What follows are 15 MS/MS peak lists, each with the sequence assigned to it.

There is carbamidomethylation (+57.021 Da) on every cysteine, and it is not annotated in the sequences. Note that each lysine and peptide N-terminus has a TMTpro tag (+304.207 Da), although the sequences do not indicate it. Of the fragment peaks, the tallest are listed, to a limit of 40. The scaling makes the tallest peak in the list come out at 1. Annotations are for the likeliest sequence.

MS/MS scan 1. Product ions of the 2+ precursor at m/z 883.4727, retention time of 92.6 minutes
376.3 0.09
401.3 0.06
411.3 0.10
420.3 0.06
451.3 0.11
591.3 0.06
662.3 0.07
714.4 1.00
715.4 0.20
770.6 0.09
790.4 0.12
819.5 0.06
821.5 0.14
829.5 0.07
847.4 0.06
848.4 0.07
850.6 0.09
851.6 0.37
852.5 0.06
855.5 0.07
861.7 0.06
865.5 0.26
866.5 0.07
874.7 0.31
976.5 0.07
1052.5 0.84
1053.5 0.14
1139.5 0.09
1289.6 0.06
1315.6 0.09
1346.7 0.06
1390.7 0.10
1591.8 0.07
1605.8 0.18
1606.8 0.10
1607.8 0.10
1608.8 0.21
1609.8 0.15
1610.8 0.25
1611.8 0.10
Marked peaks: y6 714.4 | b7 1052.5 | precursor-18^2 874.7 | y6 13C 715.4 | b7 13C 1053.5 | b5 790.4 | y12 1390.7 | b8 1139.5 | b1 376.3 | b4 662.3 | y8 976.5 | y7 829.5 | b12 1591.8 | y3 401.3 | y11 1289.6 | b3 591.3
Top hit: ATNAQFDSPEILR
Posterior probability: 0.99

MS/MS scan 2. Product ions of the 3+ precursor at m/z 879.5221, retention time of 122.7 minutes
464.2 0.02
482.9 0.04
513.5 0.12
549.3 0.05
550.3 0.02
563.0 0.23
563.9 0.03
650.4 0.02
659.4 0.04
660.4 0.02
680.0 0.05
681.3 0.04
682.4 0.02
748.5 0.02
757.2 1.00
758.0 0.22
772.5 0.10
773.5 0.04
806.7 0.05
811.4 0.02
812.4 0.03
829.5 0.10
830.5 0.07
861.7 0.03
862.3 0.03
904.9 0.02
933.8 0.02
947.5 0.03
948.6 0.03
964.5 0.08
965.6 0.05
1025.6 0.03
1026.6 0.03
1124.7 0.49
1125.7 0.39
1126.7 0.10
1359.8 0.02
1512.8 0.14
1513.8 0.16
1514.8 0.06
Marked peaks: y12^2 757.2 | b9 1124.7 | b9 13C 1125.7 | b9^2 563.0 | y12 13C 1513.8 | y12 1512.8 | b8^2 513.5 | b6 829.5 | b5 772.5 | y6 964.5 | y13^2 806.7 | y6 13C 965.6 | y3 681.3 | b4 659.4 | b5 13C 773.5 | y6^2 482.9 | b8 1025.6 | y6-17 947.5 | y3 13C 682.4 | b4 13C 660.4
Top hit: GSPLLGPVVPGPSPIPSVTEK
Posterior probability: 0.90

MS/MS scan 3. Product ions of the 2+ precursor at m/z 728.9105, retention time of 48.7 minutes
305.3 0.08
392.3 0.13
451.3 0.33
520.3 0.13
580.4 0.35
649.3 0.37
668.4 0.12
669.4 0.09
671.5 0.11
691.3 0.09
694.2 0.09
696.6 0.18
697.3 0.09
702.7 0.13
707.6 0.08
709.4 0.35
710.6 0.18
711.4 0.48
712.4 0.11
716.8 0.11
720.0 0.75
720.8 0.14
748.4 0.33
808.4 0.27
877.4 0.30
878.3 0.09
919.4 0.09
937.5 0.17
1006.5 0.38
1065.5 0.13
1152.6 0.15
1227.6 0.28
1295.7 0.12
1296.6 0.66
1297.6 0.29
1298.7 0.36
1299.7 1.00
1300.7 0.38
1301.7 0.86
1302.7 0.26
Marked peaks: precursor-18^2 720.0 | b6 1006.5 | b3 649.3 | y2 580.4 | y3 709.4 | b4 748.4 | y1 451.3 | b5 877.4 | y4 808.4 | y5 937.5 | b1 392.3 | b2 520.3 | y6 1065.5 | y3-18 691.3 | y5-18 919.4 | b5 13C 878.3
Top hit: SQEVEEK
Posterior probability: 0.99

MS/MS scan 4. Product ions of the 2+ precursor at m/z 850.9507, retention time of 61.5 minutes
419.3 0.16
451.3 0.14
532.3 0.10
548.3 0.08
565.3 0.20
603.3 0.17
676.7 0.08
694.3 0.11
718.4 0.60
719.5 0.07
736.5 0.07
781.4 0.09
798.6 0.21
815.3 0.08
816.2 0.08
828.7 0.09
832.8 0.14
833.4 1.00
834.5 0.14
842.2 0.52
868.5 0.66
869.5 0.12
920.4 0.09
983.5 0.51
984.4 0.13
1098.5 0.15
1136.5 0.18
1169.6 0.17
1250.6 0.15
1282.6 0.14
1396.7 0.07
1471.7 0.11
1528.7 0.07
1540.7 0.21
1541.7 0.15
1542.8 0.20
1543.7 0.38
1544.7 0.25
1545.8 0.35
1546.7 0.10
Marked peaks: b5 833.4 | y5 868.5 | b4 718.4 | precursor-18^2 842.2 | y6 983.5 | y2 565.3 | b8 1136.5 | y8 1169.6 | b3 603.3 | b1 419.3 | y7 1098.5 | b9 1250.6 | y9 1282.6 | y1 451.3 | b5 13C 834.5 | y6 13C 984.4 | y5 13C 869.5 | y3 694.3 | b2 532.3 | y4 781.4 | b6 920.4 | y2-17 548.3 | b5-18 815.3 | b4 13C 719.5
Top hit: NLADDSSENK
Posterior probability: 0.99

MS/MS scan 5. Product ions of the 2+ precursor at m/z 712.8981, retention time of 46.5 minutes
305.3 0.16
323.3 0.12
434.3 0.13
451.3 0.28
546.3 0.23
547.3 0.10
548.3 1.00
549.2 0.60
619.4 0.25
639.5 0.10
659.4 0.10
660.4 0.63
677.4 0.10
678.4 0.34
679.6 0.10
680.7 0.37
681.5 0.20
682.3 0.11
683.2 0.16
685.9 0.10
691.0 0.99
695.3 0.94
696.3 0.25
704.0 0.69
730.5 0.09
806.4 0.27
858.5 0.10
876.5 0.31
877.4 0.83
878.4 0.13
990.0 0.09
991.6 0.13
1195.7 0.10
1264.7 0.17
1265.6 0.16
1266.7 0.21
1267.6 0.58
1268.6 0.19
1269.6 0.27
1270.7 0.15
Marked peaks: y2 548.3 | b5 877.4 | precursor-18^2 704.0 | b3 678.4 | y5 876.5 | y1 451.3 | b4 806.4 | y3 619.4 | y6 991.6 | b1 434.3 | b5 13C 878.4 | b3 13C 679.6 | y5-18 858.5 | y4-17 730.5
Top hit: EDEQAPK
Posterior probability: 0.99

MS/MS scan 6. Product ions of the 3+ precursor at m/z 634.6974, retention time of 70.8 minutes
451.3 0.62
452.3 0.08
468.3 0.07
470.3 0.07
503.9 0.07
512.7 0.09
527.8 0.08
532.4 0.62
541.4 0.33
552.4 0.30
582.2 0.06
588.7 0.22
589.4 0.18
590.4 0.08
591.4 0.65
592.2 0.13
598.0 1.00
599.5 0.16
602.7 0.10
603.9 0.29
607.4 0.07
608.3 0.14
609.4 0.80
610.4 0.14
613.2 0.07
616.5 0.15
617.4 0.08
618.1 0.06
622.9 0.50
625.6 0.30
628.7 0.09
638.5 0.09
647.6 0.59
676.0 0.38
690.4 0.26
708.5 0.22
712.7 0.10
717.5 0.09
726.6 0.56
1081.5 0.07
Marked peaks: y9^2 or b9^2 598.0 | y3 609.4 | y3-18 591.4 | y1 451.3 | b8-18^2 532.4 | b10^2 647.6 | b12^2 726.6 | b11^2 676.0 | b8^2 541.4 | y2 552.4 | b4-18 or y4-18 690.4 | y4 708.5 | y3 13C 610.4 | y3-18 13C 592.2 | b10-18^2 638.5 | b7^2 512.7 | precursor-18^3 628.7 | b12-18^2 717.5 | y1 13C 452.3 | b3 607.4 | b8 1081.5 | b7-18^2 503.9
Top hit: STNTSQTGLVGTK
Posterior probability: 0.99

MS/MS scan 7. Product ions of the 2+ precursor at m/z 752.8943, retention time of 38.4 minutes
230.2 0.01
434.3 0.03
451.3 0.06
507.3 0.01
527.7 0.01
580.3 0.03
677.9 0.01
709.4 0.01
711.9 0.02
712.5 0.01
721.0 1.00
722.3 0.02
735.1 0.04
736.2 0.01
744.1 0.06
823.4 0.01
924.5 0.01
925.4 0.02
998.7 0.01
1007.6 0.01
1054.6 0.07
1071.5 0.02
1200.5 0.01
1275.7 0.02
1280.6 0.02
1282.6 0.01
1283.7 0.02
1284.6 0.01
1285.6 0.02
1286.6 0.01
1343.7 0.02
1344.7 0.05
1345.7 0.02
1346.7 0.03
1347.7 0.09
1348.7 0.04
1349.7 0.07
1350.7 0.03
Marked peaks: precursor-18^2 744.1 | y1 451.3 | y2 580.3 | y6 1071.5 | b5 925.4 | y3 709.4
Top hit: EM(ox)TNEEK
Posterior probability: 0.90

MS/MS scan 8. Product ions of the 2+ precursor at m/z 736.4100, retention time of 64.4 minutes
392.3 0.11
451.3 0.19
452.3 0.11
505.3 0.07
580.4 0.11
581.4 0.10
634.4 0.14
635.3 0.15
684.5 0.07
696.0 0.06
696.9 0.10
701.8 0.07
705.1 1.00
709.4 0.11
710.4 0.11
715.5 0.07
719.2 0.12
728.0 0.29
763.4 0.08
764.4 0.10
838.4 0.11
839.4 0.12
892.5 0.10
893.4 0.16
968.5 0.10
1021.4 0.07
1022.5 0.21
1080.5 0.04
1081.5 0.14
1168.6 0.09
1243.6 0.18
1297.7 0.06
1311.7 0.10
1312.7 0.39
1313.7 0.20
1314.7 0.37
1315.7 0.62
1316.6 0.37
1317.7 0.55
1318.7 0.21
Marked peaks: y1 451.3 | b3 634.4 | y3 709.4 | y2 580.4 | y4 838.4 | b1 392.3 | b5 892.5 | b4 763.4 | b2 505.3 | b6 1021.4 | y6 1080.5
Top hit: SLEEEEK
Posterior probability: 0.90

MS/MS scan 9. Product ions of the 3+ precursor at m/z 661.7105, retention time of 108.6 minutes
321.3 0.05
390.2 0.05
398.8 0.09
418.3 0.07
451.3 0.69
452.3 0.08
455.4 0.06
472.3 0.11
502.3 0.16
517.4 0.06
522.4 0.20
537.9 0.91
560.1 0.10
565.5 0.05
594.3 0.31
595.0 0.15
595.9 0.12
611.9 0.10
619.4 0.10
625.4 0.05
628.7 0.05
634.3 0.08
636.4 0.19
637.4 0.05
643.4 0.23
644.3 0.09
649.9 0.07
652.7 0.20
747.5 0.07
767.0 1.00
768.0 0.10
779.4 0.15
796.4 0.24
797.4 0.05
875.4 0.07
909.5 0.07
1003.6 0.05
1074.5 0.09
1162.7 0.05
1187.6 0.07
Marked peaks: b11^2 767.0 | b7^2 537.9 | y1 451.3 | b8^2 594.3 | y4 796.4 | y2 522.4 | y3 636.4 | b6^2 502.3 | y4-17 779.4 | y4^2 398.8 | b7 1074.5 | y1 13C 452.3 | b3 634.3 | b8 1187.6 | y5 909.5 | b4 747.5 | b5 875.4 | y5^2 455.4 | y4 13C 797.4 | b6 1003.6 | y3 13C 637.4
Top hit: SELLQQALCNAK
Posterior probability: 0.99

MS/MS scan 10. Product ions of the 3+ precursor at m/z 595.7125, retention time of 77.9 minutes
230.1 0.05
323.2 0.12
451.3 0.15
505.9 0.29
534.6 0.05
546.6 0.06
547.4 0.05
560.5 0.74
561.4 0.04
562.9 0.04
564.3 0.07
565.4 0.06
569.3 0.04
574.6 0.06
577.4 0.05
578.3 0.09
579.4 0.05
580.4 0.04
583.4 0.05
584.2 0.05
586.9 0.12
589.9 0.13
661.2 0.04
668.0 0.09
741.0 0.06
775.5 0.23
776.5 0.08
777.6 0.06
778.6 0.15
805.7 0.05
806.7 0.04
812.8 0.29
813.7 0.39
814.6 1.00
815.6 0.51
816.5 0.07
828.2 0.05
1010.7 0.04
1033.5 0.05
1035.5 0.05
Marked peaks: b3^2 505.9 | y4 775.5 | y1 451.3 | precursor-18^3 589.9 | b6^2 668.0 | b2 578.3 | y4 13C 776.5 | y2 564.3 | b3 1010.7
Top hit: CIKPNLK
Posterior probability: 0.98

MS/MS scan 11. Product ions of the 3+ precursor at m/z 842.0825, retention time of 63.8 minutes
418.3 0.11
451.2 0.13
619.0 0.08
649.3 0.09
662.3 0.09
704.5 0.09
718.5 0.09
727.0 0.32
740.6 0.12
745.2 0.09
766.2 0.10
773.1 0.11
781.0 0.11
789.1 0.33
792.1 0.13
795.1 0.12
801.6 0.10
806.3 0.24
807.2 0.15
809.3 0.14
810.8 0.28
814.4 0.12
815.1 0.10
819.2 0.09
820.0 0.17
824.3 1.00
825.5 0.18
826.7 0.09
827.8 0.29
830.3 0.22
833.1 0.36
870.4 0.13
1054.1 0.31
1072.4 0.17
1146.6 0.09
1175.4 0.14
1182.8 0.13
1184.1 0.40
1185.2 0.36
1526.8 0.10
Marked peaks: y10^2 727.0 | y16^2 1054.1 | y12^2 827.8 | y4 806.3 | b7 1072.4 | y4 13C 807.2 | b16^2 1175.4 | b5 870.4 | b1 418.3 | y9^2 662.3
Top hit: IYSSDSDEGSEEDKAQR
Posterior probability: 0.90

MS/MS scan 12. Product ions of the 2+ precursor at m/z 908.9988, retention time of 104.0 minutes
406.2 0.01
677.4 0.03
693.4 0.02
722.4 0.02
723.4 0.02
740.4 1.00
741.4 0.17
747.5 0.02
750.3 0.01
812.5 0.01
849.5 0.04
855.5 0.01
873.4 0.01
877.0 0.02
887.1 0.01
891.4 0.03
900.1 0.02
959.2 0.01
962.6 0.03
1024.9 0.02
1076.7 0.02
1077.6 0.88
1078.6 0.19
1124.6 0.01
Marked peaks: y7 740.4 | b7 1077.6 | b7 13C 1078.6 | y7 13C 741.4 | b5 849.5 | b6 962.6 | b3 693.4 | b1 406.2
Top hit: TTWGVLDPPVGNTR
Posterior probability: 0.90

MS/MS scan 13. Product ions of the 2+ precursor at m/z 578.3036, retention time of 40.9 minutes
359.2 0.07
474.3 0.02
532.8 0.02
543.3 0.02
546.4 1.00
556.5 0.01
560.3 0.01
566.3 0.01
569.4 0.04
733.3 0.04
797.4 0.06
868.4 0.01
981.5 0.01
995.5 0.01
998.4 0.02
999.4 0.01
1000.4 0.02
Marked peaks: y3 359.2 | b4 797.4 | precursor-18^2 569.4 | b5 868.4 | b6 981.5
Top hit: M(ox)TEDALR
Posterior probability: 0.90

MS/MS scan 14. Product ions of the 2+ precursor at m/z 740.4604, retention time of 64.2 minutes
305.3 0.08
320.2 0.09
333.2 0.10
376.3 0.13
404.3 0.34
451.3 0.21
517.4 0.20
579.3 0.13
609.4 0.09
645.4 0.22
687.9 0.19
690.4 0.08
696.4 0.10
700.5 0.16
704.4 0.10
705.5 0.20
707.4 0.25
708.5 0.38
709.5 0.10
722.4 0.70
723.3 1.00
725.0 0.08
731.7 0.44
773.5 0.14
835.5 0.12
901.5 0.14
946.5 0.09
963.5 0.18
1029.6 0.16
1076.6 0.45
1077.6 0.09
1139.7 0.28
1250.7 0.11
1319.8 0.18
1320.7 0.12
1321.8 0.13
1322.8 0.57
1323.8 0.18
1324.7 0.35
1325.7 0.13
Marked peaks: y6 1076.6 | precursor-18^2 731.7 | b1 404.3 | y3 707.4 | b3 645.4 | y1 451.3 | b2 517.4 | y5 963.5 | b6 1029.6 | b4 773.5 | b5 901.5 | y2 579.3 | a1 376.3 | y4 835.5 | y5-17 946.5 | y6 13C 1077.6 | y3-17 690.4
Top hit: VLQQQQK
Posterior probability: 0.99

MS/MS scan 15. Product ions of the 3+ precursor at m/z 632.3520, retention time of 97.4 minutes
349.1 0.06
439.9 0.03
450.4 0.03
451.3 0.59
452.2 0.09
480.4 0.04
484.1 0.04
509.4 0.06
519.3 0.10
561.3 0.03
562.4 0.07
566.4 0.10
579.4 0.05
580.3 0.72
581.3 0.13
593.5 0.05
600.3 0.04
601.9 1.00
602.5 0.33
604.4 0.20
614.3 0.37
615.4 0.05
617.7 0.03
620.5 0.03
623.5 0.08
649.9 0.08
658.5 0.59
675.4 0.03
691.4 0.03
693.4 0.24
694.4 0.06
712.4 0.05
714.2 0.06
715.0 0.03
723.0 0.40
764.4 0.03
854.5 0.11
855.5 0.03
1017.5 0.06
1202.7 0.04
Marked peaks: b8^2 601.9 | y2 580.3 | y1 451.3 | b9^2 658.5 | b10^2 723.0 | y3 693.4 | b3 604.4 | y2 13C 581.3 | b5 854.5 | b7^2 566.4 | y1 13C 452.2 | y2-18 562.4 | b6^2 509.4 | y3 13C 694.4 | b6 1017.5 | b8 1202.7 | y4 764.4 | b5 13C 855.5 | b4 691.4 | y3-18 675.4 | y5^2 439.9
Top hit: EAVSYYNALEK
Posterior probability: 0.99

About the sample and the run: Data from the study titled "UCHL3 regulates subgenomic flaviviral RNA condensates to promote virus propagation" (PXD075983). Organism(s): Homo sapiens. Sample details: strain: HEK293; material: streptavidin pulldown of cell lysate; extract: biotinylated proteins (BASU proximity labelling, streptavidin enrichment); mixed conditions: ZIKV sfRNA-BoxB or control RNA motif, Zika virus or mock infection. Digestion was done with trypsin. The spectra come from Q Exactive HF, and fragmentation was by CID. Expect fragment mass errors of up to 0.5 m/z.